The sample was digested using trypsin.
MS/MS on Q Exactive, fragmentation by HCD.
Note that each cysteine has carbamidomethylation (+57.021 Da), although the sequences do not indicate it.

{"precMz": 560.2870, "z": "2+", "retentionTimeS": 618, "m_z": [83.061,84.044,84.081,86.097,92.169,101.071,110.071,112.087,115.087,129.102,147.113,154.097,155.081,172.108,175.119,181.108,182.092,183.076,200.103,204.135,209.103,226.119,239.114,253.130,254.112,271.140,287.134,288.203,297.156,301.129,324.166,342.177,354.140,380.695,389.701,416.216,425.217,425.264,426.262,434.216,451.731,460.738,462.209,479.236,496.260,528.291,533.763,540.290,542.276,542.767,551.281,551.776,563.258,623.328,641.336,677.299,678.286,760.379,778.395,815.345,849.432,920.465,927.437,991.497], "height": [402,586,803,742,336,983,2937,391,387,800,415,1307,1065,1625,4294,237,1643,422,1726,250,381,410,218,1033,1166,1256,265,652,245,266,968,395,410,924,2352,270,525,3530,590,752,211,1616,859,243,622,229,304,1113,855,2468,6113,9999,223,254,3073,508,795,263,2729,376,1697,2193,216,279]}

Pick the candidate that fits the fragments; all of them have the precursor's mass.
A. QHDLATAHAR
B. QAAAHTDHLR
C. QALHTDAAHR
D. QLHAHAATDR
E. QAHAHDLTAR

(B)

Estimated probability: 99%
What each peak is: Q-NH3 immonium = 84.04, L/I immonium = 86.10, a1 = 101.07, H immonium = 110.07, R-NH3 immonium = 112.09, a2 = 172.11, y1 = 175.12, internal AH-CO = 181.11, b2-H2O = 182.09, b2-NH3 = 183.08, b2 = 200.10, internal AH = 209.10, internal HT = 239.11, b3-H2O = 253.13, b3-NH3 = 254.11, b3 = 271.14, y2 = 288.20, b4-H2O = 324.17, b4 = 342.18, internal HTD = 354.14, y6-H2O^2+ = 380.70, y6^2+ = 389.70, y7-H2O^2+ = 416.22, y7^2+ = 425.22, y3 = 425.26, y8-H2O^2+ = 451.73, y8^2+ = 460.74, b5-NH3 = 462.21, b5 = 479.24, y9^2+ = 496.26, y4 = 540.29, p-H2O^2+ = 551.28, p-NH3^2+ = 551.78, b6-NH3 = 563.26, y5-H2O = 623.33, y5 = 641.34, b7-H2O = 677.30, b7-NH3 = 678.29, y6-H2O = 760.38, y6 = 778.40, b8-NH3 = 815.35, y7 = 849.43, y8 = 920.47, b9-H2O = 927.44, y9 = 991.50